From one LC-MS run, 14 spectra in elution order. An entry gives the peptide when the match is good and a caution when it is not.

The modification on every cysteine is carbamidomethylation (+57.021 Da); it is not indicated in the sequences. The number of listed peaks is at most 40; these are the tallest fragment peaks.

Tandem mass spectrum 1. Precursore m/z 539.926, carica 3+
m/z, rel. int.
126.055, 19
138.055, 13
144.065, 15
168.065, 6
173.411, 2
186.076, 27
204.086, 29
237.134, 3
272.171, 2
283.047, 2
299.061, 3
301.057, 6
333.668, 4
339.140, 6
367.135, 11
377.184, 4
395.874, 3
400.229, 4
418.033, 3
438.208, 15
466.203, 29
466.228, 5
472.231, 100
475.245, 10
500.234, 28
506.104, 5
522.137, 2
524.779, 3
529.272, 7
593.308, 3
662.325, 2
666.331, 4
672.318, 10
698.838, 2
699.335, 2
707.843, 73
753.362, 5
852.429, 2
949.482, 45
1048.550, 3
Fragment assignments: 272.171 y(2) +PR | 400.229 y(3) +Q | 529.272 y(4) +E | 666.331 y(5) +H | 333.668 y(5)++ | 753.362 y(6) +S | 377.184 y(6)++ | 852.429 y(7) +V | 949.482 y(8) +P | 475.245 y(8)++ | 1048.550 y(9) +V | 524.779 y(9)++ | 593.308 y(10)++ +H | 395.874 y(10)+++ | 367.135 b(4) | 466.203 b(5) +V | 662.325 b(7) +PV | 339.140 a(4) | 438.208 a(5) | 138.055 HexNAc fragment | 144.065 HexNAc fragment | 168.065 HexNAc-2H2O | 186.076 HexNAc-H2O | 204.086 HexNAc | 472.231 Y0+++ | 707.843 Y0++ | 237.134 int(HV)
Ranking:
* GGDHVPVS(O-HexNAc1)HEQPR - very likely

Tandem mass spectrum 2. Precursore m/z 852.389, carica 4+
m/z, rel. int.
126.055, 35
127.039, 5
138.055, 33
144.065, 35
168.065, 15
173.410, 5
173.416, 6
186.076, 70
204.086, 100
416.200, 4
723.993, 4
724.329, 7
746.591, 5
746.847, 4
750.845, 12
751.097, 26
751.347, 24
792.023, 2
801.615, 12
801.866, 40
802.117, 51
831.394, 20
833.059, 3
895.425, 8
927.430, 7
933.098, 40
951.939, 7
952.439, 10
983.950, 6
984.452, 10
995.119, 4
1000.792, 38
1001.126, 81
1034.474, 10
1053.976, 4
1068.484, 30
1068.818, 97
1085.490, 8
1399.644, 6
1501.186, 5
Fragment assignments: no ion series assigned
Ranking: no reliable match

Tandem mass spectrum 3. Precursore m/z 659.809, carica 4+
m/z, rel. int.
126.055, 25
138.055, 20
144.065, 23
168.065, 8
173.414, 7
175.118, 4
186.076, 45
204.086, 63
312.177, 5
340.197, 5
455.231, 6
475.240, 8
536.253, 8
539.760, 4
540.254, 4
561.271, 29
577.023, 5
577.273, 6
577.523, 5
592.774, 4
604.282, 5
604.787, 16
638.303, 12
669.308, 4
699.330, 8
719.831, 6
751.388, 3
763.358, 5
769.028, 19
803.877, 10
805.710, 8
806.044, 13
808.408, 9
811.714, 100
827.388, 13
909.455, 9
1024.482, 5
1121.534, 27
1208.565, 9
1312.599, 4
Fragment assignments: 175.118 y(1) +R | 312.177 y(2) +H | 475.240 y(3) +Y | 638.303 y(4) +Y | 751.388 y(5) +L | 808.408 y(6) +G | 909.455 y(7) +T | 455.231 y(7)++ | 1024.482 y(8) +D | 1121.534 y(9) +P | 561.271 y(9)++ | 1208.565 y(10) +S | 604.787 y(10)++ | 669.308 y(11)++ +E | 719.831 y(12)++ +T | 803.877 y(14)++ +PA | 536.253 y(14)+++ | 769.028 y(20)+++ | 577.023 y(20)++++ | 827.388 b(8) | 1312.599 b(13) | 539.760 b(11)-H2O++ | 540.254 b(11)-NH3++ | 604.282 b(12)-H2O++ | 138.055 HexNAc fragment | 144.065 HexNAc fragment | 168.065 HexNAc-2H2O | 186.076 HexNAc-H2O | 204.086 HexNAc | 811.714 Y0+++ | 340.197 int(PNK) | 577.273 int(LYYH) | 699.330 int(PNKEET)
Ranking:
* GAPNKEETPATESPDTGLYYHR with O-linked sugar of composition HexNAc1 (+203.079 Da); the site is not settled - very likely

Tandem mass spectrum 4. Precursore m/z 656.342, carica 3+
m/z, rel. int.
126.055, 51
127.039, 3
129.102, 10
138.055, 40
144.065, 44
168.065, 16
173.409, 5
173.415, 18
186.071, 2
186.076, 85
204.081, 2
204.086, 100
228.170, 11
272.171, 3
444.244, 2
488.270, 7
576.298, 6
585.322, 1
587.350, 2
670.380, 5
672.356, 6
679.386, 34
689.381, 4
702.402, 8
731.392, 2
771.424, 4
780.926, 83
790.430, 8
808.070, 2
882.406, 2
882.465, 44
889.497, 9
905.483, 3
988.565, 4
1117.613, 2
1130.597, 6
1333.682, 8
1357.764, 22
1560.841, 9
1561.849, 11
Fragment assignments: 272.171 y(2) +PR | 587.350 y(5) +TLT | 1130.597 y(10) | 228.170 b(2) +VK | 444.244 b(4) +TD | 672.356 b(6) +EV | 771.424 b(7) +V | 138.055 HexNAc fragment | 144.065 HexNAc fragment | 168.065 HexNAc-2H2O | 186.076 HexNAc-H2O | 204.086 HexNAc | 679.386 Y0++ | 780.926 Y1++ | 1357.764 Y0 | 1560.841 Y1 | 1561.849 Y1 iso1
Ranking:
* VKTDEVVTLTPR with O-linked sugar of composition HexNAc3 (+609.238 Da); the site is not settled - very likely

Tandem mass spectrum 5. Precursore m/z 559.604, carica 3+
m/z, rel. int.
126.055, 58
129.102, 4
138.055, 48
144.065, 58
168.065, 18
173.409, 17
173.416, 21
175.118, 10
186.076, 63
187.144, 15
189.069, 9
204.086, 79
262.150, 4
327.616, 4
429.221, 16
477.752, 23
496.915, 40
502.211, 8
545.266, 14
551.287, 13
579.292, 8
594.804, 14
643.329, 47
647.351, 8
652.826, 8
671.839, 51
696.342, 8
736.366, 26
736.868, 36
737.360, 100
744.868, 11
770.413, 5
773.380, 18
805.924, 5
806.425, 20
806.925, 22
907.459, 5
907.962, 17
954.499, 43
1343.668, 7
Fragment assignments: 175.118 y(1) +R | 545.266 y(5) | 770.413 y(7) +PK | 429.221 y(8)++ +S | 954.499 y(9) +P | 477.752 y(9)++ | 551.287 y(10)++ +F | 594.804 y(11)++ +S | 643.329 y(12)++ +P | 671.839 y(13)++ +G | 189.069 b(2) +MG | 502.211 b(5)-H2O | 138.055 HexNAc fragment | 144.065 HexNAc fragment | 168.065 HexNAc-2H2O | 186.076 HexNAc-H2O | 204.086 HexNAc | 737.360 Y0++
Ranking:
* MGPSFPSPKPGSER, carrying O-linked sugar of composition HexNAc1 (+203.079 Da) at an undetermined site - very likely

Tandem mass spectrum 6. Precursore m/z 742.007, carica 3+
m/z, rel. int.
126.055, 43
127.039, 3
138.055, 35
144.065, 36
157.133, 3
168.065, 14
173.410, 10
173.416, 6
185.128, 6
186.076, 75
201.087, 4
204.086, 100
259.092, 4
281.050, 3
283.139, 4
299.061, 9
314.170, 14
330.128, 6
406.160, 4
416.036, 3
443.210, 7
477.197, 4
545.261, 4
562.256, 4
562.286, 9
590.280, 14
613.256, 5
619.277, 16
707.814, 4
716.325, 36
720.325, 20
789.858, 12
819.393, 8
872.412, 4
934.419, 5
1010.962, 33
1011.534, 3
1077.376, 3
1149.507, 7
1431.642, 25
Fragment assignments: 562.256 y(5) | 619.277 y(6) +G | 720.325 y(7) +T | 819.393 y(8) +V | 934.419 y(9) +D | 1149.507 y(11) +SQ | 1431.642 y(14) +PGQ | 716.325 y(14)++ | 789.858 y(15)++ +F | 185.128 b(2) +LA | 314.170 b(3) +E | 443.210 b(4) +E | 590.280 b(5) +F | 872.412 b(8) +PGQ | 707.814 y(14)-NH3++ | 157.133 a(2) | 562.286 a(5) | 138.055 HexNAc fragment | 144.065 HexNAc fragment | 168.065 HexNAc-2H2O | 186.076 HexNAc-H2O | 204.086 HexNAc | 1010.962 Y0++ | 201.087 int(AE) | 259.092 int(EE) | 283.139 int(PGQ) | 330.128 int(AEE) | 406.160 int(EEF) | 477.197 int(AEEF) | 613.256 int(PGQSQD)
Ranking:
* LAEEFPGQSQDVTGGSQDR with O-linked sugar of composition HexNAc1 (+203.079 Da) (unlocalised) - very likely

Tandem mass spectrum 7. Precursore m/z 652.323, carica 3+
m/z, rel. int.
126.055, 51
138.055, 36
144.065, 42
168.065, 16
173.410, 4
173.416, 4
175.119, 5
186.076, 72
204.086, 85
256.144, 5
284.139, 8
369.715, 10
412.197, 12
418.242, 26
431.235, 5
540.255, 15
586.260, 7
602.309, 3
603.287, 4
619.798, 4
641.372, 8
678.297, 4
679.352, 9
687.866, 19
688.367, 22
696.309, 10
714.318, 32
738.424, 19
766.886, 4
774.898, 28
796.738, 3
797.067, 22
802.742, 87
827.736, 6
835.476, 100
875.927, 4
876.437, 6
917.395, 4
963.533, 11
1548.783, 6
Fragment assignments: 175.119 y(1) +R | 431.235 y(3) +QQ | 641.372 y(5) +PL | 738.424 y(6) +P | 369.715 y(6)++ | 835.476 y(7) +P | 418.242 y(7)++ | 963.533 y(8) +Q | 687.866 y(11)++ +PWQ | 586.260 b(5) | 714.318 b(6) +Q | 679.352 y(11)-NH3++ | 696.309 b(6)-H2O | 138.055 HexNAc fragment | 144.065 HexNAc fragment | 168.065 HexNAc-2H2O | 186.076 HexNAc-H2O | 204.086 HexNAc | 774.898 Y0++ | 876.437 Y1++ | 1548.783 Y0 | 256.144 int(PW-CO) | 284.139 int(PW) | 412.197 int(PWQ) | 540.255 int(PWQQ) | 688.367 y(11)++ iso1
Ranking:
* SSPWQQPPPLQQR + O-linked sugar of composition HexNAc2 (+406.159 Da) (site open) - very likely

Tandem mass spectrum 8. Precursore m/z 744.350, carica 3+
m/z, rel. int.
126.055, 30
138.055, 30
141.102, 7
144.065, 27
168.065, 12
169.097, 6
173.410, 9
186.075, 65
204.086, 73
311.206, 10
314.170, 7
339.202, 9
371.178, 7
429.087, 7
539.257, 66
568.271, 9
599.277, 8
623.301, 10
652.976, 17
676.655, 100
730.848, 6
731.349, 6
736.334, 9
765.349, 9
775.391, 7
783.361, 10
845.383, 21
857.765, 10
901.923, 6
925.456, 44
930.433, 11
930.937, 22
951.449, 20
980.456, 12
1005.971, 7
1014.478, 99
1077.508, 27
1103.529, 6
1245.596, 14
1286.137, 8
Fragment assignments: 599.277 y(5) | 736.334 y(6) +H | 980.456 y(8) +PF | 1077.508 y(9) +P | 539.257 y(9)++ | 1245.596 y(11) +PA | 623.301 y(11)++ | 730.848 y(14)++ +AGS | 845.383 y(17)++ +GGD | 901.923 y(18)++ +L | 930.433 y(19)++ +G | 652.976 y(20)+++ +P | 169.097 b(2) +AP | 339.202 b(4) +GL | 568.271 b(7) +GGD | 783.361 b(10) +AGS | 951.449 b(12) +PA | 765.349 b(10)-H2O | 141.102 a(2) | 311.206 a(4) | 138.055 HexNAc fragment | 144.065 HexNAc fragment | 168.065 HexNAc-2H2O | 186.075 HexNAc-H2O | 204.086 HexNAc | 676.655 Y0+++ | 1014.478 Y0++ | 731.349 y(14)++ iso1 | 930.937 y(19)++ iso1
Ranking:
* APGLGGDAGSPAPPFHSSSYR + O-linked sugar of composition HexNAc1 (+203.079 Da) (site open) - very likely

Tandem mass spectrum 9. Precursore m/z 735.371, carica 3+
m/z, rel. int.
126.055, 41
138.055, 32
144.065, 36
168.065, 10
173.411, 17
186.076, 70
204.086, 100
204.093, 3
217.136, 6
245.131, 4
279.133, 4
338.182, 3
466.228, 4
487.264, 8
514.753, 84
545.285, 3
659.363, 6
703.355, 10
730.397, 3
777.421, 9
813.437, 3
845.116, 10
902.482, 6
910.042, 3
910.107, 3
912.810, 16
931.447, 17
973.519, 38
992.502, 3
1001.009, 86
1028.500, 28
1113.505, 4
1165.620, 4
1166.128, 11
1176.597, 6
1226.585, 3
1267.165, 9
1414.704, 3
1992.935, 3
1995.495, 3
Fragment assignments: no ion series assigned
Ranking: unknown

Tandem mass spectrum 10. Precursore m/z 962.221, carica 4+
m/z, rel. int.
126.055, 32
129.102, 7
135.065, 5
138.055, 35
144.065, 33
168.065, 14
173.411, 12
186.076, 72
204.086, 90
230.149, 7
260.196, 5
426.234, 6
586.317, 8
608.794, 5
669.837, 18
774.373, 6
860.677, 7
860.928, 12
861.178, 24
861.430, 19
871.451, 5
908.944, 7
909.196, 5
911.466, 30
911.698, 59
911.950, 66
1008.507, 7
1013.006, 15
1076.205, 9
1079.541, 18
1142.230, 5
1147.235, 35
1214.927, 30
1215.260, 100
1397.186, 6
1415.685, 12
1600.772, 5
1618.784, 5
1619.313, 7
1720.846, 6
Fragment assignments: no ion series assigned
Ranking: not identified

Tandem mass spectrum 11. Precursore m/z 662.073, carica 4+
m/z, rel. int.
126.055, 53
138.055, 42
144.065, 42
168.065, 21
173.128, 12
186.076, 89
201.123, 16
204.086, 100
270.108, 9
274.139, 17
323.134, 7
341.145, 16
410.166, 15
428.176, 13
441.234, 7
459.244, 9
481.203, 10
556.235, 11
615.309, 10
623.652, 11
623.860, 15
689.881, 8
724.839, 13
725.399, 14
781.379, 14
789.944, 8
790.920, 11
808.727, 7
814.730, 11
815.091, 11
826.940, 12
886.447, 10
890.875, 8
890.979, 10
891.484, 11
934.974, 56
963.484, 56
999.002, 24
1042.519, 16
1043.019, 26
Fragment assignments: no ion series assigned
Ranking: no confident match

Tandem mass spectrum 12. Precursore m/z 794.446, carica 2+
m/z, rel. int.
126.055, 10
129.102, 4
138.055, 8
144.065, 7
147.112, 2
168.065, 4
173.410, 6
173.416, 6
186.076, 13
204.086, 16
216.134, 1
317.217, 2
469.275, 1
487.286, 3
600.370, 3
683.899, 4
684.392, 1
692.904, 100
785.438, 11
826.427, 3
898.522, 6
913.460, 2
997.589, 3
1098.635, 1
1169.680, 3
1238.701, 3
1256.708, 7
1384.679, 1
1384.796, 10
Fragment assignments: 147.112 y(1) +K | 317.217 y(3) +GI | 785.438 y(7) | 898.522 y(8) +I | 997.589 y(9) +V | 1098.635 y(10) +T | 1169.680 y(11) +A | 1256.708 y(12) +S | 216.134 b(2) +KS | 487.286 b(5) +ATV | 600.370 b(6) +I | 1238.701 b(12) | 129.102 y(1)-H2O | 469.275 b(5)-H2O | 138.055 HexNAc fragment | 144.065 HexNAc fragment | 168.065 HexNAc-2H2O | 186.076 HexNAc-H2O | 204.086 HexNAc | 692.904 Y0++ | 1384.796 Y0
Ranking:
* KSATVIPEIEGIK with O-linked sugar of composition HexNAc1 (+203.079 Da); the site is not settled - very likely

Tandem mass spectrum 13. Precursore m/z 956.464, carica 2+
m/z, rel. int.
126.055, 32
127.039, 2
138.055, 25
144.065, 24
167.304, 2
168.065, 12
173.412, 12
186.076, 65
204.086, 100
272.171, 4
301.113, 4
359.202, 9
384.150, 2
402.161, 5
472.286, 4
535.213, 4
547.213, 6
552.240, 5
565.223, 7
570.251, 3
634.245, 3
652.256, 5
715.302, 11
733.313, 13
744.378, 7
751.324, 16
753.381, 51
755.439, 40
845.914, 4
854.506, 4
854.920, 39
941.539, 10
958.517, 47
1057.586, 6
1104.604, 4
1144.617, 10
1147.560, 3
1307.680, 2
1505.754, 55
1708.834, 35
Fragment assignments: 272.171 y(2) +PR | 359.202 y(3) +S | 472.286 y(4) +L | 755.439 y(7) +PSV | 854.506 y(8) +V | 941.539 y(9) +S | 1104.604 y(10) +Y | 301.113 b(4) | 402.161 b(5) +T | 565.223 b(6) +Y | 652.256 b(7) +S | 751.324 b(8) +V | 1147.560 b(12) | 384.150 b(5)-H2O | 547.213 b(6)-H2O | 634.245 b(7)-H2O | 733.313 b(8)-H2O | 138.055 HexNAc fragment | 144.065 HexNAc fragment | 168.065 HexNAc-2H2O | 186.076 HexNAc-H2O | 204.086 HexNAc | 753.381 Y0++ | 854.920 Y1++ | 1505.754 Y0 | 1708.834 Y1
Ranking:
* GGADTYSVPSVLSPR plus O-linked sugar of composition HexNAc2 (+406.159 Da), site not determined - very likely

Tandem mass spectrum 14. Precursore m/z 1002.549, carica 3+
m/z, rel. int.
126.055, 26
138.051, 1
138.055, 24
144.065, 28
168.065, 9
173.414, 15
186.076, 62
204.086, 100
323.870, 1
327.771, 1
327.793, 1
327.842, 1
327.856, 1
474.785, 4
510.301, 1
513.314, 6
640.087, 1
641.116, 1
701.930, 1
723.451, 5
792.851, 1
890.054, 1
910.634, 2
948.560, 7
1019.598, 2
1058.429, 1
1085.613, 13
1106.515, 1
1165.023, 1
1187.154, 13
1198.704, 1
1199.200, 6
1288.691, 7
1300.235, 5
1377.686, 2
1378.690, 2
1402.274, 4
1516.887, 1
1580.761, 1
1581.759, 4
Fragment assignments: no ion series assigned
Ranking: unknown

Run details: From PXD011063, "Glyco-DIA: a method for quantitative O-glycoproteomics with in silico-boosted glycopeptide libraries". The origin of the sample is Homo sapiens. Proteins were subjected to digestion with trypsin. Peptides were fragmented with HCD and the spectra were recorded on Orbitrap Fusion.